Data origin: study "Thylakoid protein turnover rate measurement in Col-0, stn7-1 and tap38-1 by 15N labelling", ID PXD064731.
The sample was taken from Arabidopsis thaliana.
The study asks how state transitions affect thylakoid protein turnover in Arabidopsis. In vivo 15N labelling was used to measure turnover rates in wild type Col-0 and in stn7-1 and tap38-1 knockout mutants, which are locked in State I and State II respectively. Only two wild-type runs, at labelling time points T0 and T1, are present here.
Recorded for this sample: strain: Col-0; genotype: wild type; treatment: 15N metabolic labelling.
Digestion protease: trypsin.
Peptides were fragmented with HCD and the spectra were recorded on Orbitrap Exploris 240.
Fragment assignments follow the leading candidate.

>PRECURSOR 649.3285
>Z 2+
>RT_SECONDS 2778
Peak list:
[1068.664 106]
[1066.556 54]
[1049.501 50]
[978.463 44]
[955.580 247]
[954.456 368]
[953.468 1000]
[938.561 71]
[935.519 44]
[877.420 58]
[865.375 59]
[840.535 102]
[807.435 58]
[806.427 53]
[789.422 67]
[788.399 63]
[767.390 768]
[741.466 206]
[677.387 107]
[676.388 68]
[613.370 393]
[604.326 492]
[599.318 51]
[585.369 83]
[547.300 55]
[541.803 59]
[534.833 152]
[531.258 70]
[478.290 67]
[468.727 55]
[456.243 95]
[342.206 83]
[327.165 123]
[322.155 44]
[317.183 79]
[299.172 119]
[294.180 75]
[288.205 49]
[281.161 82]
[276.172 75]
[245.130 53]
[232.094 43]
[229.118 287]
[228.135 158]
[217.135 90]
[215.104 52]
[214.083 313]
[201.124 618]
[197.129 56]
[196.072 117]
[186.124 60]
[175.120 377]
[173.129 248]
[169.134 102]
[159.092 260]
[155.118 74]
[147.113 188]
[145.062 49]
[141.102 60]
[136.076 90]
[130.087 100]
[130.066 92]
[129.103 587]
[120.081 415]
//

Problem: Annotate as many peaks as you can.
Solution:
175.120: y1 +R
288.205: y2 +L
547.300: y4 +C[Carbamidomethyl]V
604.326: y5 +G
767.390: y6 +Y
953.468: y7 +W
1066.556: y8 +I
145.062: b2 +GS
232.094: b3 +S
531.258: b5 +IW
468.727: y7-NH3 2+
214.083: b3-H2O
327.165: b4-H2O
136.076: imm(Y)
159.092: imm(W)

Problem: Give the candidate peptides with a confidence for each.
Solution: GSSIWYGC[Carbamidomethyl]VLR - 99%
Probable co-eluting peptide: DIINVKPLIDR (2+), giving b2 229.118, b3 342.206, y5 613.370, y6 741.466, y7 840.535